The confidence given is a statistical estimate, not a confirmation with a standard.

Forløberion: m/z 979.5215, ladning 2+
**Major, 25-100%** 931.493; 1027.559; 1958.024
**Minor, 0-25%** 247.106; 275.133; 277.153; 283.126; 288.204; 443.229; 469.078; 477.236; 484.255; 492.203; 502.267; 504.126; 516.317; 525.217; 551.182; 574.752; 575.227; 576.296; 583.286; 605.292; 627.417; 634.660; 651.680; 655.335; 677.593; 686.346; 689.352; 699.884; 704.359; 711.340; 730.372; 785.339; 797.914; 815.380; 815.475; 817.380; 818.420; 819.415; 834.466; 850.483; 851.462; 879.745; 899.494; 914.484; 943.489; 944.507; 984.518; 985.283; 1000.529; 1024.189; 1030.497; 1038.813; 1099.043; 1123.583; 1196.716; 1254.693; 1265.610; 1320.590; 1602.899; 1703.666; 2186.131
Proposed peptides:
1. YLAQEVNIPDWIVELR 98%
Calculated mass: 1957.0309 Da; Mass error: -1.3 ppm; Explained intensity: 31%; Bonds covered: 8 of 15; Taxon: Mus musculus; Observed mass: 1957.028 Da
Ion assignments: 277.153 b2+, 288.204 y2+, 516.317 y4+, 605.292 b5+, 686.346 b6-H2O+, 704.359 b6+, 815.475 y6+, 818.420 b7+, 931.493 b8+, 1027.559 y8+, 1254.693 y10+

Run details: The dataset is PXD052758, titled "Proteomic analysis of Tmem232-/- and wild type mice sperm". Species of origin: Mus musculus. The sample: material: sperm from caudal epididymis; time: 8 weeks old; multiplexed genotypes: Tmem232 knockout and wild type. Digestion of the proteins employed trypsin. Mass spectrometer: timsTOF Pro. These are deconvoluted peaks, so an ion of higher charge, the precursor included, can appear at its 1+ m/z.